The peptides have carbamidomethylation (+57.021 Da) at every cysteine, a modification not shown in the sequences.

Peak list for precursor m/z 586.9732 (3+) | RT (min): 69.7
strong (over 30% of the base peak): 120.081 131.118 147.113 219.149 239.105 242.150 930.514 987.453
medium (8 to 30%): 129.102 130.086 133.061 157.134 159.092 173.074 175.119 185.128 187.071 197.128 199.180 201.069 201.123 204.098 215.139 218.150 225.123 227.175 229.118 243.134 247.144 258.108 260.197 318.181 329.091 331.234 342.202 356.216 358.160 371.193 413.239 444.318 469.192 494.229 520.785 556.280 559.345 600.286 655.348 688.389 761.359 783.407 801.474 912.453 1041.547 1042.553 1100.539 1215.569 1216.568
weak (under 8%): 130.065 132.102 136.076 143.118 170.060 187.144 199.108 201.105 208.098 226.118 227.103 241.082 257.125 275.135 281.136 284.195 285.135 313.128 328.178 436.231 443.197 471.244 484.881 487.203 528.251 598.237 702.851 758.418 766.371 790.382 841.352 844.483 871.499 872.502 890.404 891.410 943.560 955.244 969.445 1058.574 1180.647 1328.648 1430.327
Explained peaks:
147.113  y(1) +K
761.359  y(6)
890.404  y(7) +E
987.453  y(8) +P
494.229  y(8)++
1100.539  y(9) +L
1215.569  y(10) +D
1328.648  y(11) +L
247.144  b(2) +FV
318.181  b(3) +A
129.102  y(1)-H2O
130.086  y(1)-NH3
969.445  y(8)-H2O
219.149  a(2)
284.195  int. VAI
342.202  int. ILD
413.239  int. AILD
120.081  F immonium
136.076  Y immonium
1216.568  y(10) M+1
Ranking:
- FVAILDLPEGEHQYK	confident, 99%
PTMs: none
Theoretical neutral mass: 1757.8988 Da
Precursor error: -0.6 ppm
Explained intensity: 32%
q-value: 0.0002
Peptide ends: one end was not made by the enzyme

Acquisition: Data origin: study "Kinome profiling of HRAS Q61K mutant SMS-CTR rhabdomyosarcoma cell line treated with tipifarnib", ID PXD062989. Sample from Homo sapiens. Sample conditions: strain: SMS-CTR; material: rhabdomyosarcoma cell line; genotype: HRAS Q61K mutant; extract: multiplexed kinase inhibitor bead enrichment. Proteins were digested with trypsin. Fragmentation by HCD; spectra measured on Q Exactive HF.